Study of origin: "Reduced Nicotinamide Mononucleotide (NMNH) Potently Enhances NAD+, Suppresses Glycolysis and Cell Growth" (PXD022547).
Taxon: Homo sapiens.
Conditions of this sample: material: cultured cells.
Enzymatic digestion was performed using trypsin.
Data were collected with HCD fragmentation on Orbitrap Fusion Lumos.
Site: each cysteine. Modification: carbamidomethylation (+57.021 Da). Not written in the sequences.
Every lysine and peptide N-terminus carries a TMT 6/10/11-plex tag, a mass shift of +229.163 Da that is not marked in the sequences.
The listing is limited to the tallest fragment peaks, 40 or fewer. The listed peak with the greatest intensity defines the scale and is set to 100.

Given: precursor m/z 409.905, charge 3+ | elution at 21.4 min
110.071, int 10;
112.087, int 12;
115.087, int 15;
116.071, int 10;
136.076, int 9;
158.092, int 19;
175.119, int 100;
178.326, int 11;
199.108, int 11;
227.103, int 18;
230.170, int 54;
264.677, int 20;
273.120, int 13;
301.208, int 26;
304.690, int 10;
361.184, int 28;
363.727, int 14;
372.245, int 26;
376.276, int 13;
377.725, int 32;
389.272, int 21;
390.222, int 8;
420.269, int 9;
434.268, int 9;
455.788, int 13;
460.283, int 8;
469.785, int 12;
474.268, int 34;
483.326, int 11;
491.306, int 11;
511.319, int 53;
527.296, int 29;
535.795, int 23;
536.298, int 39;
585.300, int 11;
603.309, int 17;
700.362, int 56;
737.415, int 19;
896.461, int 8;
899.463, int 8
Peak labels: 112.087 (imm R-NH3), 158.092 (y1-NH3), 175.119 (y1), 199.108 (PE-CO internal), 227.103 (PE internal), 230.170 (whole tag), 264.677 (b3^2+), 273.120 (y2-NH3), 301.208 (b1), 304.690 (b4-NH3^2+), 361.184 (y3), 372.245 (b2), 377.725 (b5^2+), 434.268 (b6^2+), 469.785 (b7^2+), 474.268 (y4), 511.319 (b3-NH3), 527.296 (b8^2+), 585.300 (y5-H2O), 603.309 (y5), 700.362 (y6), 737.415 (b5-NH3)
Peptide: AARPEIADR [near certain]
Calculated mass: 1226.6934 Da
Share of listed intensity explained: 72%
From protein: Target of EGR1 protein 1 (TOE1, Q96GM8)
Protein's organism: Homo sapiens
Neutral mass: 1226.693 Da
Order not fixed by the main ion series: none